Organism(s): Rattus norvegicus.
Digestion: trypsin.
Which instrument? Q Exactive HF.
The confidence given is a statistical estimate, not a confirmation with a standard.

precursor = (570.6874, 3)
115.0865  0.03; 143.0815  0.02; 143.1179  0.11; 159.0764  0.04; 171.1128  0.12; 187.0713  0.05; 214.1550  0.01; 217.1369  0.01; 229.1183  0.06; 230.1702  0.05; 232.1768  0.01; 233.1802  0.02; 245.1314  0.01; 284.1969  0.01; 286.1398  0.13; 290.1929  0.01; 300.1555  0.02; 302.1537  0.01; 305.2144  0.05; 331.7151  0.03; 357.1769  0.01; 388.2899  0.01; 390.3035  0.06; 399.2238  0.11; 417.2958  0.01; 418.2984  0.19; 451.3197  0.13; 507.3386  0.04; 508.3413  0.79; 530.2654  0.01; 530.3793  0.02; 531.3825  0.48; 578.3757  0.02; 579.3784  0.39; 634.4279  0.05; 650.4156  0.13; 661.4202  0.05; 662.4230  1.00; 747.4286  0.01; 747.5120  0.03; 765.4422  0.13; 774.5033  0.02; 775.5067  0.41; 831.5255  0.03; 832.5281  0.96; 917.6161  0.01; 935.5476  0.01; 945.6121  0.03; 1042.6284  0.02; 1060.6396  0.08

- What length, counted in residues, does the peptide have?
  Residue count: 11.

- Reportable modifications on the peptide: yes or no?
  Yes, the following: a TMTpro tag on the N-terminus and a TMTpro tag on K11.

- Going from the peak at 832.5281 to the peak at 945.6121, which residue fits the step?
  The spacing comes out at 113.0840. That corresponds to leucine or isoleucine (L/I), residue mass 113.0841.

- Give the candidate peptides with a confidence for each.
  [+304.2071]-ILMLGLDAAGK[+304.2071]
Match confidence: confident, 99%

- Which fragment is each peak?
  - 115.0865: internal-AA-CO
- 143.0815: internal-AA
- 143.1179: internal-LG-CO
- 159.0764: internal-DA-CO
- 171.1128: internal-LG
- 187.0713: internal-DA
- 217.1369: internal-LM-CO
- 229.1183: internal-LD
- 245.1314: internal-LM
- 284.1969: internal-LGL
- 286.1398: internal-GLD
- 290.1929: y3++
- 300.1555: internal-LDA
- 302.1537: internal-MLG
- 305.2144: whole tag
- 357.1769: internal-GLDA
- 390.3035: a1
- 399.2238: internal-LGLD
- 418.2984: b1
- 451.3197: y1
- 508.3413: y2
- 531.3825: b2
- 579.3784: y3
- 634.4279: a3
- 650.4156: y4
- 662.4230: b3
- 747.4286: y5-H2O
- 747.5120: a4
- 765.4422: y5
- 775.5067: b4
- 832.5281: b5
- 917.6161: a6
- 935.5476: y7
- 945.6121: b6
- 1042.6284: b7-H2O
- 1060.6396: b7

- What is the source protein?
  ADP-ribosylation factor 6 (Arf6, P62332), residues 16 to 26.

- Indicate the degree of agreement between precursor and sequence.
  The calculated m/z is 570.6875, so the error is -0.2 ppm.

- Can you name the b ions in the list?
  b1, b2, b3, b4, b5, b6 and b7.

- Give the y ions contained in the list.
  y1, y2, y3, y4, y5 and y7.